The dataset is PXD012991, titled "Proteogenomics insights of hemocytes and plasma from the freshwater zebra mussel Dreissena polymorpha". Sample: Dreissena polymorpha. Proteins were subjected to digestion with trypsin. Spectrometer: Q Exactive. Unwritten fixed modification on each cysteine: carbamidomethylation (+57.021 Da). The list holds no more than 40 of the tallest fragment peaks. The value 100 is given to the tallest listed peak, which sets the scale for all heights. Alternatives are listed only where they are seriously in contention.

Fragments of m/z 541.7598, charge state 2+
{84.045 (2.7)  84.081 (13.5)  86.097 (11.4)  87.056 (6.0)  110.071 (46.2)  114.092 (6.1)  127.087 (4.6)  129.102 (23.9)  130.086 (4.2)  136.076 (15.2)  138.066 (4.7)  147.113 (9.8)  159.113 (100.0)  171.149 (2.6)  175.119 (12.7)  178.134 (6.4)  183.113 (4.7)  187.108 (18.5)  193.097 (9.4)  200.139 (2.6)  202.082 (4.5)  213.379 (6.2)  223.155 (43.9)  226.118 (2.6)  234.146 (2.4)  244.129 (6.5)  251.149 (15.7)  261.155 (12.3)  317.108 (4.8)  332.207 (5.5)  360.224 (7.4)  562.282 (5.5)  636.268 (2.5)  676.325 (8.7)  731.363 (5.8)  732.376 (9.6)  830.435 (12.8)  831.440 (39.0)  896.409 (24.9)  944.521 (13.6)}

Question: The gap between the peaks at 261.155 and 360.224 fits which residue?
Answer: The residue mass of valine (V) is 99.068, which matches the gap of 99.069.

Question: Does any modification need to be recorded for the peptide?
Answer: No modifications to list.

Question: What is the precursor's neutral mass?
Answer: Taking the proton mass 1.00728 off the m/z and then multiplying by 2 gives 1081.505 Da.

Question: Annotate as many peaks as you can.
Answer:
y1 +K 147.11
y2 +N 261.16
y3 +V 360.22
y5 +SD 562.28
y6 +N 676.33
y8 +GY 896.41
b2 +SV 187.11
b3 +G 244.13
y1-H2O 129.10
y1-NH3 130.09
b3-H2O 226.12
a2 159.11
int. NSD 317.11
imm. K-NH3 84.08
imm. N 87.06
imm. Y 136.08

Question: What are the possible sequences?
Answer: SVGYNSDVNK (0.99)

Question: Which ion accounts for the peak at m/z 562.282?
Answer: The ion y5 accounts for m/z 562.282: the last 5 residues (SDVNK), charge 1+.

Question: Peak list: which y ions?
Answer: y1, y2, y3, y5, y6 and y8.

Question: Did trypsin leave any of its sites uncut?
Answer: Count: 0.

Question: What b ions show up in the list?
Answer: b2 and b3.